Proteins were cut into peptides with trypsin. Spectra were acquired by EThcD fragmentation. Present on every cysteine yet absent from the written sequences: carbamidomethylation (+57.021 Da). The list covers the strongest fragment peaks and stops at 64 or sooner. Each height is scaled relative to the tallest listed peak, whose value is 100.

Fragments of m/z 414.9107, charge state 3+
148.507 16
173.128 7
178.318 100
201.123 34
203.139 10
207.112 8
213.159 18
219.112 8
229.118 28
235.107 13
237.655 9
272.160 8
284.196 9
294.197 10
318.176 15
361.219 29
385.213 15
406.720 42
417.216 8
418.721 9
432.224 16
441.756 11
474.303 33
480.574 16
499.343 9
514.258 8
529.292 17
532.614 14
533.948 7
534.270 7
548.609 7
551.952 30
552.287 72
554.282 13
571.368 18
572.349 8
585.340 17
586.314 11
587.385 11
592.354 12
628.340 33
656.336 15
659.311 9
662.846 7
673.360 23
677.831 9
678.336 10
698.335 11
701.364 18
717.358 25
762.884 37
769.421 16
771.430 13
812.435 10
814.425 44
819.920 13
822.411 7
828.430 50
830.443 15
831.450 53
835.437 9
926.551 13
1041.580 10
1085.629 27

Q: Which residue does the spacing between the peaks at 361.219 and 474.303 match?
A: Between the peaks lies a gap of 113.084, matching leucine or isoleucine (L/I), for which the residue mass is 113.084.

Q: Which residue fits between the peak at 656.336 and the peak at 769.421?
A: Delta = 113.085; match: leucine or isoleucine (L/I) (residue mass 113.084).

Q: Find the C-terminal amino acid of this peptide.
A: R = arginine.

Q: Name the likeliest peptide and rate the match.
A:
#1 GKDNGALLIVSR | firm

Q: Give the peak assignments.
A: 361.219: y3, 474.303: y4, 237.655: y4++, 587.385: y5, 294.197: y5++, 571.368: z5, 926.551: z9, 1041.580: z10, 585.340: z11++, 656.336: b7, 769.421: b8, 385.213: b8++, 441.756: b9++, 318.176: c3, 673.360: c7, 1085.629: c11, 628.340: a7

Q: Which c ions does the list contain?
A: c3, c7 and c11.

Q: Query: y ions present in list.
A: y3, y4 and y5.

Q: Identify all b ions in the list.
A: b7, b8 and b9.

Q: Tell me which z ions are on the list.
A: z5, z9, z10 and z11.